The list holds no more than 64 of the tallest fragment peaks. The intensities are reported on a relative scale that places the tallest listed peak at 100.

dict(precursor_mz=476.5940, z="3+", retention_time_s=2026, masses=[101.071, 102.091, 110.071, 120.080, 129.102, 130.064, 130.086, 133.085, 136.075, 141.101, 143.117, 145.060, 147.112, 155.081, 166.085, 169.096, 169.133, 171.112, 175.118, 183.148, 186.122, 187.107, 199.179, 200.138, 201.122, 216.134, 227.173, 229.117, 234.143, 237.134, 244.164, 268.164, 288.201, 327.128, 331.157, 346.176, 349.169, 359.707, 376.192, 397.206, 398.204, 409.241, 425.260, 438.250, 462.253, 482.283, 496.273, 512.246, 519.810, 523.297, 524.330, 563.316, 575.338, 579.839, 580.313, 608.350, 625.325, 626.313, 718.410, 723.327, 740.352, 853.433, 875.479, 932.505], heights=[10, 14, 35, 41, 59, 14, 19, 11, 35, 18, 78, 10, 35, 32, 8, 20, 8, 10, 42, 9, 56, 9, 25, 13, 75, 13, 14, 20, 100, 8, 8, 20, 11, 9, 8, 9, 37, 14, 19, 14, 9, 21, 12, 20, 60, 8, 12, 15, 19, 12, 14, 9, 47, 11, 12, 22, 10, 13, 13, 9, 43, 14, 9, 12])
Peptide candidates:
1. DIK[Carbamidomethyl]PDNLLLDSK | 0.45
2. DIKPD[Carbamidomethyl]NLLLDSK | 0.20
3. [Carbamidomethyl]-DIKPDNLLLDSK | 0.05
Fragment assignments, taking the likeliest candidate: 129.102 [y1-18] | 130.086 [y1-17] | 147.112 [y1] | 166.085 [y3-18(2+)] | 201.122 [a2] | 216.134 [y2-18] | 229.117 [b2] | 234.143 [y2] | 327.128 [int PDN] | 331.157 [y3-18] | 349.169 [y3] | 397.206 [b3-17] | 398.204 [int K[Carbamidomethyl]PD] | 438.250 [y11(3+)] | 462.253 [y4] | 512.246 [int K[Carbamidomethyl]PDN] | 575.338 [y5] | 626.313 [b5] | 723.327 [b6-17] | 740.352 [b6] | 853.433 [b7]

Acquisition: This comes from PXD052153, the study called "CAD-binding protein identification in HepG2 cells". In terms of species, the sample is from Homo sapiens. Sample details: strain: HepG2; material: cell lysate; genotype: stable expression of FLAG-tagged CAD; treatment: pull-down with bait FLAG-CAD; extract: anti-FLAG M2 affinity purification, on-bead tryptic digest. The digest was prepared with trypsin. Instrument: Q Exactive, HCD.